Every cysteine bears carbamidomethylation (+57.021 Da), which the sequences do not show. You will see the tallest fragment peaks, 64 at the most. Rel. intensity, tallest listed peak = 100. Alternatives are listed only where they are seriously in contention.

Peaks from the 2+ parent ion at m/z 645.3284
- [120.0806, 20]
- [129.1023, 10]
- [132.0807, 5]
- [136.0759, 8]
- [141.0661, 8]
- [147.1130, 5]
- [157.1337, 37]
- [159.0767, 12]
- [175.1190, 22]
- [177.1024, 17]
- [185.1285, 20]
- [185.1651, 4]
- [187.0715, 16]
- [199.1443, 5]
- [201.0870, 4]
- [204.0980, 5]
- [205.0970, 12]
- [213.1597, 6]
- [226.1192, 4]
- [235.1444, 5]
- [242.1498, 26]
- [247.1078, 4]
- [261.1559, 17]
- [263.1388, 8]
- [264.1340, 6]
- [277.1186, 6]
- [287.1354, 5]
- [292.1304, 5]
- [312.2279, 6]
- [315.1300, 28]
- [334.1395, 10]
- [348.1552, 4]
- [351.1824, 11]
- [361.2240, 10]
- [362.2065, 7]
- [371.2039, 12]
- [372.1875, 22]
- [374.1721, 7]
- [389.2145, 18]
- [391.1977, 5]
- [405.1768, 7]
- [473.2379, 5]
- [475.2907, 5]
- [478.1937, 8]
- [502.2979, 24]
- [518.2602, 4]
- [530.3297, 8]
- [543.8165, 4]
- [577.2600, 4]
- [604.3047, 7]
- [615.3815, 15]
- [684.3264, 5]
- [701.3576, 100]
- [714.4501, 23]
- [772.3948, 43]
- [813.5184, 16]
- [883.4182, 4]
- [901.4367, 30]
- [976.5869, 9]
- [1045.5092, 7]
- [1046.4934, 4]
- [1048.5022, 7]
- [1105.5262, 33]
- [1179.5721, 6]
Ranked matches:
1. ALGFEAPGSGVER: 99%
Chemical formula: C56H88N16O19
Monoisotopic mass: 1288.6412 Da
Matched intensity: 59%
Cleavages seen: 7 of 12
Protein: m7GpppX diphosphatase (DCPS, Q96C86)
Taxon: Homo sapiens
Observed mass: 1288.642 Da
Residues the ladder does not order: A1-L2, G8-E12
Fragment annotation:
ion	m/z
y_7	701.3576
y_8	772.3948
a_2	157.1337
y_11	1105.5262
y_9	901.4367
b_3	242.1498
y_1	175.1190
immonium F	120.0806
b_2	185.1285
b_4	389.2145
internal-GF-CO	177.1024
b_4-H2O	371.2039
internal-GF	205.0970
y_7²⁺	351.1824
internal-GFE	334.1395
a_4	361.2240
internal-GFEA	405.1768
y_6	604.3047
y_10	1048.5022
internal-FE	277.1186
y_2-NH3	287.1354
y_7-NH3	684.3264
b_5	518.2602
y_9-H2O	883.4182
internal-APG	226.1192
internal-EA	201.0870
internal-FEA	348.1552

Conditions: The sample comes from Homo sapiens. Conditions of this sample: clinical group: histologically normal; time: adult; material: B cells; extract: basic reversed-phase peptide fractionation; method: basic reversed-phase fractionation, LTQ Orbitrap Elite; fraction: 06. These are HCD spectra.